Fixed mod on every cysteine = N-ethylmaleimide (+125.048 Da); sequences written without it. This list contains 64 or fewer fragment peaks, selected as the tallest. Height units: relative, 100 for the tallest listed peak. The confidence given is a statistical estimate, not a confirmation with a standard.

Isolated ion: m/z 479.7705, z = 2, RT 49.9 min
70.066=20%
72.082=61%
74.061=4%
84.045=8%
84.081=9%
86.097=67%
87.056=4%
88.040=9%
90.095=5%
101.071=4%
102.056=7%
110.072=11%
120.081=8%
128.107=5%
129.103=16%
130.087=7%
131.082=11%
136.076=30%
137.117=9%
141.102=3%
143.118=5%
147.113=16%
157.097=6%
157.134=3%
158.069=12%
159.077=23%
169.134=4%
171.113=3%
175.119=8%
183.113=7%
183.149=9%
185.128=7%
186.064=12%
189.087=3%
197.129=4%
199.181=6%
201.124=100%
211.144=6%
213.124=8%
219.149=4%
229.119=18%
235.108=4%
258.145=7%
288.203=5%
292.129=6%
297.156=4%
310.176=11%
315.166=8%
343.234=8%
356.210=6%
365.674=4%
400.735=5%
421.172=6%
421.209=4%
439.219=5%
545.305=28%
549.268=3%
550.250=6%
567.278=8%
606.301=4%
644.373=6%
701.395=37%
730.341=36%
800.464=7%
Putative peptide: SAVGVGQ(deam)LAR
ID confidence: 95%
Modifications: deamidation on Q7 | Molecular formula: C40H71N13O14 | Calculated mass: 957.5243 Da | Matched intensity: 35% | Protein match: Ligatin (eIF2D, Q9GU72) | Species: Drosophila melanogaster | Precursor neutral mass: 957.526 Da | Stretches of unproven order: S1-A2, G6-A9
Peak assignments:
72.082: V immonium
86.097: L/I immonium
131.082: a2
159.077: b2
175.119: y1
258.145: b3
297.156: b4-H2O
315.166: b4
400.735: y8^2+
545.305: y5
644.373: y6
701.395: y7
800.464: y8

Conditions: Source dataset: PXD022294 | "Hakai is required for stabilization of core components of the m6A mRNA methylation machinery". Organism of origin: Drosophila melanogaster. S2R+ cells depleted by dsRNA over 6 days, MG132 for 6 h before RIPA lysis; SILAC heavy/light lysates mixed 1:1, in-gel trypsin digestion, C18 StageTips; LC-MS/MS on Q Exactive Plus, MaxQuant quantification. The sample was digested using trypsin. How were the spectra acquired? On Q Exactive Plus, using HCD.